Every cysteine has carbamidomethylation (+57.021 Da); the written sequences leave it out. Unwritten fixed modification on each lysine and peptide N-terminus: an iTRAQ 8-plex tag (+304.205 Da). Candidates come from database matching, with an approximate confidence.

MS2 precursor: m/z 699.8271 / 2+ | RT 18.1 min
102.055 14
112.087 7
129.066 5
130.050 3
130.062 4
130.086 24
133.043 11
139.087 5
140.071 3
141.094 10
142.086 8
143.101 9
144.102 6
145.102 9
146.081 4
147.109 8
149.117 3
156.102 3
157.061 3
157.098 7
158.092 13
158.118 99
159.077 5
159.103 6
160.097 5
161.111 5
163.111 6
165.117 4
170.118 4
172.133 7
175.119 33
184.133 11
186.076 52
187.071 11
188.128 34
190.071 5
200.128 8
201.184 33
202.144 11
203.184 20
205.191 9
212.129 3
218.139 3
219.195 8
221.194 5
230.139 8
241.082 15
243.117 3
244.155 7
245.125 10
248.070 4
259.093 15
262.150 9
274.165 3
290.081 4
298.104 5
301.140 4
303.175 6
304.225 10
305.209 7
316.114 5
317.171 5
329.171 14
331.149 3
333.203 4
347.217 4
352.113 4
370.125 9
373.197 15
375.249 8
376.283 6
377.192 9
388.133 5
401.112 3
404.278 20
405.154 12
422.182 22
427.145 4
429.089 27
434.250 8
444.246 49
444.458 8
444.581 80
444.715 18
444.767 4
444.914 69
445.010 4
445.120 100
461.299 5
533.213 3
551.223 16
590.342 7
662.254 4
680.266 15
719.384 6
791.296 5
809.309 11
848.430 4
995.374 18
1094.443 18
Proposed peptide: VGEEEECSR (prob. 99%)
Molecular formula: C48[13C]7H91N16[15N]O23S | Calculated mass: 1397.6400 Da | Matched intensity: 20% | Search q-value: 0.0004 | From protein: Myosin heavy chain 14 (Myh14, A0A8I6A9A3) | Protein positions: 993-1001
Assignments:
102.055,imm(E)
112.087,imm(R-NH3)
133.043,imm(C(cam))
158.092,y1-NH3
175.119,y1
245.125,y2-NH3
262.150,y2
305.209,cleaved tag
376.283,a1
404.278,b1
405.154,y6²⁺
422.182,y3
461.299,b2
533.213,y4-H2O
551.223,y4
590.342,b3
662.254,y5-H2O
680.266,y5
719.384,b4
791.296,y6-H2O
809.309,y6
848.430,b5
995.374,y8

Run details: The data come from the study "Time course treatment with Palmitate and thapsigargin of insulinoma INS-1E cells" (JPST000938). Species sampled: Rattus rattus. Experimental condition: material: INS-1E insulinoma cells; strain: INS-1E. The digestion used trypsin. MS/MS on LTQ Orbitrap Velos, fragmentation by HCD.